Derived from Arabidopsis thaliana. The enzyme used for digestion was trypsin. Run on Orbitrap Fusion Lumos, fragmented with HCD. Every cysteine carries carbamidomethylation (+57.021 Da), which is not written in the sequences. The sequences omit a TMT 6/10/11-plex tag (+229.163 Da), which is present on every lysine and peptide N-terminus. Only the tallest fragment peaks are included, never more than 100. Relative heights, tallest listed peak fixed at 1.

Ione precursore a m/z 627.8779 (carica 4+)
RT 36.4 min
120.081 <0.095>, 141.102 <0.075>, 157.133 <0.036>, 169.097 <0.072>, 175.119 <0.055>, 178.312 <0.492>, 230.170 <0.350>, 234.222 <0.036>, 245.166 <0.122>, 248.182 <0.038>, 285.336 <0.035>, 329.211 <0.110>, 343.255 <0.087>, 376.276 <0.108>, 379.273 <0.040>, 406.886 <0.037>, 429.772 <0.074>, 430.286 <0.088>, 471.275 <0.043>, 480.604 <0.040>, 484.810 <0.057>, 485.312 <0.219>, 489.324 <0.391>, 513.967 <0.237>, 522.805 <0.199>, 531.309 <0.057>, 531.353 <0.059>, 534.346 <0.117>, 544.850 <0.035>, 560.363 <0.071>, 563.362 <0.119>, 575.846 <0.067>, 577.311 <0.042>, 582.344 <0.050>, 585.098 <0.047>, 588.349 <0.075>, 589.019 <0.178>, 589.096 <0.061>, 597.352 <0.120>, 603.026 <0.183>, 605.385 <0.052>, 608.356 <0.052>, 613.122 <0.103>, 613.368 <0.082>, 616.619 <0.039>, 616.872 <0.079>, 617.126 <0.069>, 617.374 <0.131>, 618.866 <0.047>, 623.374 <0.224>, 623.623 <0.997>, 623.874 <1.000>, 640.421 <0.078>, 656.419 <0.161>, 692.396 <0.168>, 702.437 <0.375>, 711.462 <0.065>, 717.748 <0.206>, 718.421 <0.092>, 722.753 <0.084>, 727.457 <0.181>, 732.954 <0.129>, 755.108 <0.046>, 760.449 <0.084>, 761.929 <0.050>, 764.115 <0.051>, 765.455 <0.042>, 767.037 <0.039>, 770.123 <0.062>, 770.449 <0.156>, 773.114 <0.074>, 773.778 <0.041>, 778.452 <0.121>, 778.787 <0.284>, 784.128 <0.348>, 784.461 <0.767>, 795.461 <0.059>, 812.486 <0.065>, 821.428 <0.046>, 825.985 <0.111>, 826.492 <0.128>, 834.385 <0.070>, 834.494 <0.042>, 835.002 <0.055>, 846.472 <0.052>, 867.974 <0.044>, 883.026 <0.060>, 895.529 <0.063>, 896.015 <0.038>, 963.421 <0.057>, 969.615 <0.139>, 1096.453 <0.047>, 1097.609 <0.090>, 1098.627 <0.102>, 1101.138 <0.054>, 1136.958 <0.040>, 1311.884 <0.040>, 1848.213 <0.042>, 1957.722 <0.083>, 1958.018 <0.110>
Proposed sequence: IGKPDRPLEGERPAGTK, 0.99
PTMs: only the fixed ones; Precursor mass error: +1.3 ppm; Intensity explained: 43%; Backbone bonds with an ion: 10 of 16; Species: Arabidopsis thaliana
Peak labels:
intact tag 230.170
b1 343.255
y1 376.276
b3++ 379.273
y6++ 429.772
b5++ 485.312
y12+++ 513.967
y8++ 522.805
y3 534.346
b6++ 563.362
b12+++ 603.026
y4 605.385
p-H2O++++ 623.374
p-NH3++++ 623.623
p-NH3++++ M+1 623.874
y11++ 692.396
y5 702.437
y16+++ 722.753
b9++ 732.954
y12-NH3++ 761.929
y12++ 770.449
b11++ 825.985
b11++ M+1 826.492
y14-NH3++ 867.974
b12-NH3++ 895.529
b5 969.615